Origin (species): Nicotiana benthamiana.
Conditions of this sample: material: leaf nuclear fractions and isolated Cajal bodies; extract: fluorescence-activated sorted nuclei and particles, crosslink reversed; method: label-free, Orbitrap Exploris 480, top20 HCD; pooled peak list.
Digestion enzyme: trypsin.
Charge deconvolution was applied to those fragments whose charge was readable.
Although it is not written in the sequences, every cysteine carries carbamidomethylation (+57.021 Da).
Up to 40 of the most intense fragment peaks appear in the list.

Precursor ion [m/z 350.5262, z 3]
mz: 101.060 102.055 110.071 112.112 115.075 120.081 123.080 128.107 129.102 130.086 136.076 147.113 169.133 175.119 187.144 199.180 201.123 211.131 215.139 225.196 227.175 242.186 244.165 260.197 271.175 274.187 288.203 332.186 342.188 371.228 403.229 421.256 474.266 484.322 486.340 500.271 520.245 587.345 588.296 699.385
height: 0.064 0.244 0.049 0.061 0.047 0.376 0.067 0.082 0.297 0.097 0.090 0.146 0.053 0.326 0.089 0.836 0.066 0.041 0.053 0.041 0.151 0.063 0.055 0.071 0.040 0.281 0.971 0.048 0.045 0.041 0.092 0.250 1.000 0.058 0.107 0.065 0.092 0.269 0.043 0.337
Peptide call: KLEEEFVR - very strong
Chemical formula: C47H76N12O15 | Error: +1.4 ppm | Explained intensity: 23% | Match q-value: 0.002 | Measured neutral mass: 1048.557 Da
Peak identities: 102.055 (Imm-E) | 120.081 (Imm-F) | 175.119 (y1) | 211.131 (y3^2) | 242.186 (b2) | 274.187 (y2) | 371.228 (b3) | 421.256 (y3) | 500.271 (b4)